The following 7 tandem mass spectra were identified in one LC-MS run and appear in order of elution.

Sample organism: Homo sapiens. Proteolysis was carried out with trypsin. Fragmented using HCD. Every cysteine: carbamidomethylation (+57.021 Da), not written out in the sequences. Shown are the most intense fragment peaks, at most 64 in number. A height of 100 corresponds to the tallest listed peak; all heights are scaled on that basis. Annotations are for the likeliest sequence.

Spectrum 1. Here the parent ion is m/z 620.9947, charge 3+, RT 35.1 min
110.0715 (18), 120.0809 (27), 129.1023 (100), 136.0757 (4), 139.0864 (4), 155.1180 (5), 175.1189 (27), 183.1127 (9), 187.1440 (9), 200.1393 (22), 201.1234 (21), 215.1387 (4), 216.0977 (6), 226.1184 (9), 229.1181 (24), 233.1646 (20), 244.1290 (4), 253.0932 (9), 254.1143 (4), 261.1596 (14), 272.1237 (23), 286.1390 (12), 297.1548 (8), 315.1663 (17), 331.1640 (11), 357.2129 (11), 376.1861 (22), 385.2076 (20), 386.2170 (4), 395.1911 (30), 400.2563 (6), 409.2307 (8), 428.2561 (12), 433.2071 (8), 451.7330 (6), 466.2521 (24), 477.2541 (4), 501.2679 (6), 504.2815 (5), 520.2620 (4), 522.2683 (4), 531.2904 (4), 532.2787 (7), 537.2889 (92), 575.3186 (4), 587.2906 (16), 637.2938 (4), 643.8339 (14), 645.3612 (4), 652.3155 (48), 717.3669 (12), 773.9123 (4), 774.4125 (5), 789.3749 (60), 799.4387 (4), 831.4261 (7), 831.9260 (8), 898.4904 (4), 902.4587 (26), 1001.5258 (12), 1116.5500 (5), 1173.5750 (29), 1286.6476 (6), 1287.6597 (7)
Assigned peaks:
110.0715: Imm-H
120.0809: Imm-F
175.1189: y1
183.1127: b2-NH3
200.1393: b2
201.1234: internal DL-CO
226.1184: internal AGP
229.1181: internal DL
233.1646: internal LF-CO
244.1290: internal KD
253.0932: internal HN(+0.98)
261.1596: internal LF
272.1237: internal GDV
286.1390: internal IGD
297.1548: b3-H2O
315.1663: b3
357.2129: internal KDL
376.1861: internal DLF
385.2076: internal IGDV
395.1911: y7++
409.2307: y3
433.2071: internal FIGD
451.7330: y8++
466.2521: y4
501.2679: y9++
504.2815: internal KDLF
520.2620: y5-NH3
537.2889: y5
575.3186: b5
587.2906: y11++
643.8339: y12++
652.3155: y6
717.3669: y13++
773.9123: y14++
774.4125: y14++ isotope
789.3749: y7
831.4261: y15++
831.9260: y15++ isotope
902.4587: y8
1001.5258: y9
1116.5500: y10
1173.5750: y11
Call: AKDLFIGDVIHN(+0.98)AGPHR
Assignment confidence: 99%
Matched intensity: 77%
Cleavages seen: 14 of 16
Taxon: Homo sapiens

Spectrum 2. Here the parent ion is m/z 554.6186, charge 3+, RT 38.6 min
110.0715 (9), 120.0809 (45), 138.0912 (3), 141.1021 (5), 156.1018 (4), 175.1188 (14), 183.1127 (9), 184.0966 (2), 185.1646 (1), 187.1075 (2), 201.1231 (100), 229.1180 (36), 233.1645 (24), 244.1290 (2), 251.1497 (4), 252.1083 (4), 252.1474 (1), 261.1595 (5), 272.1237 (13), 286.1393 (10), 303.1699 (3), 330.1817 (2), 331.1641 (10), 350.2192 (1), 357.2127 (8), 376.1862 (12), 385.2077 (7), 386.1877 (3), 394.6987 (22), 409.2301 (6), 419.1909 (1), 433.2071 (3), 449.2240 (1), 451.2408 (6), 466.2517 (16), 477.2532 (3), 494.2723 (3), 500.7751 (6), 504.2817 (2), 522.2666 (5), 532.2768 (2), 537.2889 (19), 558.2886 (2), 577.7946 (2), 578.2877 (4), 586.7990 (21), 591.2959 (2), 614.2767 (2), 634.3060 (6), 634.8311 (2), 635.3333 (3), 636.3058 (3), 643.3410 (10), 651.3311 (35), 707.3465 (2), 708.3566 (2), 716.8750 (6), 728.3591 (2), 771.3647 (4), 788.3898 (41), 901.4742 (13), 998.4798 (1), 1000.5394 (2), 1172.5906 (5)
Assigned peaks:
110.0715: Imm-H
120.0809: Imm-F
175.1188: y1
201.1231: a2
229.1180: b2
233.1645: internal LF-CO
251.1497: internal IH
252.1083: internal HN
261.1595: internal LF
272.1237: internal GDV
286.1393: internal IGD
350.2192: internal VIH
376.1862: b3
385.2077: internal IGDV
386.1877: y7-NH3++
394.6987: y7++
409.2301: y3
433.2071: internal FIGD
449.2240: y4-NH3
451.2408: y8++
466.2517: y4
500.7751: y9++
537.2889: y5
558.2886: y10++
577.7946: y11-H2O++
578.2877: y11-NH3++
586.7990: y11++
634.3060: y6-NH3
634.8311: y12-NH3++
635.3333: y12-NH3++ isotope
643.3410: y12++
651.3311: y6
708.3566: y13-NH3++
716.8750: y13++
771.3647: y7-NH3
788.3898: y7
901.4742: y8
1000.5394: y9
1172.5906: y11
Call: DLFIGDVIHNAGPHR via the M+1 peak
Assignment confidence: 90%
Matched intensity: 86%
Cleavages seen: 12 of 14
Taxon: Homo sapiens

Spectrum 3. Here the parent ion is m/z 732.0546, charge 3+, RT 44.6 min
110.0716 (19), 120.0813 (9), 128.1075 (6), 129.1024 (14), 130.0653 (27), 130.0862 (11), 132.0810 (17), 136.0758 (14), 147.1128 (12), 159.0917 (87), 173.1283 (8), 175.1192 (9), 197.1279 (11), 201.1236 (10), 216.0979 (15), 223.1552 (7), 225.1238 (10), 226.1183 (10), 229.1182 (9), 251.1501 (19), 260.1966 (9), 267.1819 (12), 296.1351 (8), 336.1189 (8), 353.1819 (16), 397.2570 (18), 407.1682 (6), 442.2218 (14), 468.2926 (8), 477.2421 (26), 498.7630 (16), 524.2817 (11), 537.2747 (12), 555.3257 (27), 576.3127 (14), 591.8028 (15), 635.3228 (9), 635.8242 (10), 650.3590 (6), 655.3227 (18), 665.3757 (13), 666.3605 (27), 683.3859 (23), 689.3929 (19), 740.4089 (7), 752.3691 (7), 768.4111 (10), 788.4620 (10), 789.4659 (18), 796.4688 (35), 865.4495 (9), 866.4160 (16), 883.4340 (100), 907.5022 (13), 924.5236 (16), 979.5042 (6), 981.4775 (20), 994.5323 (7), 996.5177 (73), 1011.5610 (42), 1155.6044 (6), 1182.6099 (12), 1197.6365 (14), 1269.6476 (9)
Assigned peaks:
110.0716: Imm-H
129.1024: y1-H2O
130.0862: y1-NH3
147.1128: y1
159.0917: Imm-W
260.1966: y2
296.1351: internal SAH
397.2570: y3
468.2926: y4
555.3257: y5
665.3757: y6-H2O
666.3605: y6-NH3
683.3859: y6
752.3691: b6-NH3
796.4688: y7
866.4160: b7-H2O
907.5022: y8-NH3
924.5236: y8
994.5323: y9-NH3
1011.5610: y9
1197.6365: y10
Call: (+42.01)-KPQEMIDIWSQLQSAHLK
Assignment confidence: 90%
Matched intensity: 39%
Cleavages seen: 10 of 17
Taxon: Homo sapiens

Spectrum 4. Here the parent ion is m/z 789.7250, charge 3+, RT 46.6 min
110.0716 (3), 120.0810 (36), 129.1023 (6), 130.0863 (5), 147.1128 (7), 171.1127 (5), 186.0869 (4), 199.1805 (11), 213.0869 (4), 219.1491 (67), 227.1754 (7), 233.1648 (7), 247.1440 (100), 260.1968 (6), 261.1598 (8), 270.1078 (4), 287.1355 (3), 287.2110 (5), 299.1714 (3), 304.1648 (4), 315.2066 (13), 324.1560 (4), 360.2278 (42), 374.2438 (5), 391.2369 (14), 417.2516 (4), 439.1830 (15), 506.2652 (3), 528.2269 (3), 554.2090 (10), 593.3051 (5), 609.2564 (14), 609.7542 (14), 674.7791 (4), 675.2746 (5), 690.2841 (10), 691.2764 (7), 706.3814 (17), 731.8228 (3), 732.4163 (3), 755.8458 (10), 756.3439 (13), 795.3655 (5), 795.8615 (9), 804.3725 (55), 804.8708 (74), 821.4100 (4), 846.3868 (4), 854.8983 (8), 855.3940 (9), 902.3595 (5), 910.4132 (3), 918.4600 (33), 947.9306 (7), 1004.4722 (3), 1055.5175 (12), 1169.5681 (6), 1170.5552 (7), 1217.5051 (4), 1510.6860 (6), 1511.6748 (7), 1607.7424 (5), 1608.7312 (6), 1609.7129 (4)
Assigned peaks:
110.0716: Imm-H
120.0810: Imm-F
129.1023: y1-H2O
130.0863: y1-NH3
147.1128: y1
171.1127: internal LG
199.1805: internal LL-CO
213.0869: internal PD
219.1491: a2
227.1754: internal LL
233.1648: internal FL-CO
247.1440: b2
260.1968: y2
261.1598: internal FL
324.1560: internal PPE
360.2278: b3
374.2438: internal FLL
391.2369: y3
439.1830: internal PPED
506.2652: y4
528.2269: internal PDLSD
690.2841: internal PPEDNH
706.3814: y6
755.8458: y13++
756.3439: y13++ isotope
795.3655: y14-H2O++
795.8615: y14-NH3++
804.3725: y14++
804.8708: y14++ isotope
821.4100: y7
846.3868: y15-NH3++
854.8983: y15++
855.3940: y15++ isotope
910.4132: y16-H2O++
918.4600: y8
947.9306: y17++
1004.4722: y18++
1055.5175: y9
1169.5681: y10
1510.6860: y13
1607.7424: y14
Call: VFLLGQ(+0.98)TPPEDNHPDLSDMLK
Assignment confidence: 90%
Next best: VFLLGQTPPEDN(+0.98)HPDLSDMLK - 10%
Matched intensity: 83%
Cleavages seen: 15 of 20
Taxon: Homo sapiens

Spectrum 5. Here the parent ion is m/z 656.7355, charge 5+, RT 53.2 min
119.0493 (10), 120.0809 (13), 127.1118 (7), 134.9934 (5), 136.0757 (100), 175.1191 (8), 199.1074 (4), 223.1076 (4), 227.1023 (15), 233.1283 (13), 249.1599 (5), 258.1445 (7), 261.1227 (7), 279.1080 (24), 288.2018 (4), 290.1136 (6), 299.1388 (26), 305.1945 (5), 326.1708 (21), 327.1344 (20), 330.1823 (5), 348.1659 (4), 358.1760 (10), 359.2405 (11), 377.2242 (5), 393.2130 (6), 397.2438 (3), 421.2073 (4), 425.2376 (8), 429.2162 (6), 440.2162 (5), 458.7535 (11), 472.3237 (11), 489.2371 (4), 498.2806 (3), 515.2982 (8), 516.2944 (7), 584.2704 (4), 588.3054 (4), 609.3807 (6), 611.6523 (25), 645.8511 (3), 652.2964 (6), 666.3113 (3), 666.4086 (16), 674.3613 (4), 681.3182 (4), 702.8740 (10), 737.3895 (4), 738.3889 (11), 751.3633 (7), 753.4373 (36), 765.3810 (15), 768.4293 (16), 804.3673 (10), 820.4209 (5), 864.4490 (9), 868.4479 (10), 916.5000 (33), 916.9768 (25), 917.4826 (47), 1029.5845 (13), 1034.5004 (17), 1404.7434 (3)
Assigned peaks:
120.0809: Imm-F
136.0757: Imm-Y
175.1191: y1
199.1074: internal PE-CO
227.1023: internal PE
233.1283: internal YP-CO
258.1445: internal SGL
261.1227: internal YP
288.2018: y2
299.1388: a2
305.1945: y5++
326.1708: internal PEV
327.1344: b2
358.1760: internal YPP
359.2405: y3
377.2242: y7++
421.2073: internal YSGL
425.2376: internal PEVV
429.2162: internal PPYA
440.2162: b3
458.7535: y8++
472.3237: y4
515.2982: y9++
588.3054: internal PEVVY
609.3807: y5
611.6523: y18+++
645.8511: y12++
666.3113: b5
666.4086: y6
674.3613: y13++
702.8740: y14++
737.3895: a6
738.3889: y15++
753.4373: y7
765.3810: b6
864.4490: b7
868.4479: y17++
916.5000: y8
916.9768: y18++
917.4826: y18++ isotope
1029.5845: y9
1404.7434: y14
Call: YYIPEVVYSGLYPPYAGGGGFLYSGHLALR
Assignment confidence: 99%
Matched intensity: 79%
Cleavages seen: 20 of 29
Taxon: Homo sapiens

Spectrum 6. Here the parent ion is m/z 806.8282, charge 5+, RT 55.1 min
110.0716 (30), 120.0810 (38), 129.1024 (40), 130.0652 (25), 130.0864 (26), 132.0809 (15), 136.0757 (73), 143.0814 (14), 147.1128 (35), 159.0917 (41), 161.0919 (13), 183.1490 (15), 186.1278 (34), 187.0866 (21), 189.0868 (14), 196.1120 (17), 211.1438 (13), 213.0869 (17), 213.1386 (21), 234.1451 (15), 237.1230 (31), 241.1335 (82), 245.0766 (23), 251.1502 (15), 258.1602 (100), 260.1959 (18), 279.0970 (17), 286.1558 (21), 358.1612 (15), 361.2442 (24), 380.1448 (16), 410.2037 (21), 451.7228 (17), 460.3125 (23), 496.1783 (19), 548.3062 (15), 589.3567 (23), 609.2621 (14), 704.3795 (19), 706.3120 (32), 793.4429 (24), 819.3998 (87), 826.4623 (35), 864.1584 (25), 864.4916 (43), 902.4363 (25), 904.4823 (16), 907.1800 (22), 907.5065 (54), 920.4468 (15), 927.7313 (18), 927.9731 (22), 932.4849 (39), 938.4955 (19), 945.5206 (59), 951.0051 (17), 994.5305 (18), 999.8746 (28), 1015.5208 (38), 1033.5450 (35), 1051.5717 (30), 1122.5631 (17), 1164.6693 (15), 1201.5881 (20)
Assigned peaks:
110.0716: Imm-H
120.0810: Imm-F
129.1024: y1-H2O
130.0864: y1-NH3
136.0757: Imm-Y
147.1128: y1
183.1490: a2
211.1438: b2
245.0766: internal ED
251.1502: internal IH
260.1959: y2
279.0970: internal YD
358.1612: internal EDI
361.2442: y3
380.1448: internal TYD
410.2037: b7++
460.3125: y4
496.1783: internal HNED
589.3567: y5
704.3795: b6
706.3120: internal PIHNED
793.4429: y20+++
819.3998: b7
826.4623: y21+++
864.1584: y22+++
864.4916: y22+++ isotope
907.1800: y23+++
907.5065: y23+++ isotope
932.4849: b8
945.5206: y24+++
999.8746: y25+++
1015.5208: b9-H2O
1033.5450: b9
Call: IPIHNEDITYDELVLMMQRVFRGKLLSNDEVTIK
Assignment confidence: 90%
Matched intensity: 58%
Cleavages seen: 15 of 33
Taxon: Homo sapiens

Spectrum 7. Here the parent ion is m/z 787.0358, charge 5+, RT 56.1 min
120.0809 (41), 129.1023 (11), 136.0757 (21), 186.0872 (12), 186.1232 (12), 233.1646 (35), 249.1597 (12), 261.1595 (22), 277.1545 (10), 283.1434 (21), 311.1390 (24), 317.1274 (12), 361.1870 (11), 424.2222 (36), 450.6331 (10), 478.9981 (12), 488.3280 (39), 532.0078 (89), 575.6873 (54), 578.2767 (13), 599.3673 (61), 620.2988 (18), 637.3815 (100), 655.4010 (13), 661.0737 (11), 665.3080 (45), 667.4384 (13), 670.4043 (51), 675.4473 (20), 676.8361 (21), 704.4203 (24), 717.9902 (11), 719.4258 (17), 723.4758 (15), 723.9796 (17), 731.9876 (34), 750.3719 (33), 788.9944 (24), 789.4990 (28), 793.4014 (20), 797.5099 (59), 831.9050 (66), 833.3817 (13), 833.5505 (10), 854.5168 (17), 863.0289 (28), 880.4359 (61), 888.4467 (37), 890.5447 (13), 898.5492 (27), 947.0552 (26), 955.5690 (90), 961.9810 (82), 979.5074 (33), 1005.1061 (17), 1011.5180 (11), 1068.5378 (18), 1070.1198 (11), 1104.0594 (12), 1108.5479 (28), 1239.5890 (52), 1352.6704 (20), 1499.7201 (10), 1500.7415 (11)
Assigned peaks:
120.0809: Imm-F
129.1023: y1-H2O
136.0757: Imm-Y
186.0872: internal AN
233.1646: internal FI-CO
249.1597: internal IY-CO
261.1595: internal FI
277.1545: internal IY
283.1434: internal YF-CO
311.1390: internal YF
317.1274: internal MAN
361.1870: internal NVF
424.2222: internal FIY
450.6331: b12+++
488.3280: b13+++
532.0078: b14+++
575.6873: b15+++
578.2767: y5
599.3673: b16+++
620.2988: y11++
637.3815: b17+++
665.3080: y6
670.4043: b18+++
675.4473: b12++
676.8361: y12++
719.4258: b19+++
723.4758: b13-NH3++
723.9796: b13-NH3++ isotope
731.9876: b13++
750.3719: y13++
788.9944: b14-NH3++
789.4990: b14-NH3++ isotope
793.4014: y7
797.5099: b14++
831.9050: y14++
854.5168: b15-NH3++
863.0289: b15++
880.4359: y8
888.4467: y15++
898.5492: b16++
947.0552: b17-NH3++
955.5690: b17++
961.9810: y16++
979.5074: y9
1005.1061: b18++
1011.5180: y17++
1068.5378: y18++
1070.1198: b19-NH3++
1104.0594: y19++
1108.5479: y10
1239.5890: y11
1352.6704: y12
Call: SVGRRRIKLLGILMMANVFIYFIMEVSKSSSQEK
Assignment confidence: 99%
Matched intensity: 92%
Cleavages seen: 18 of 33
Taxon: Homo sapiens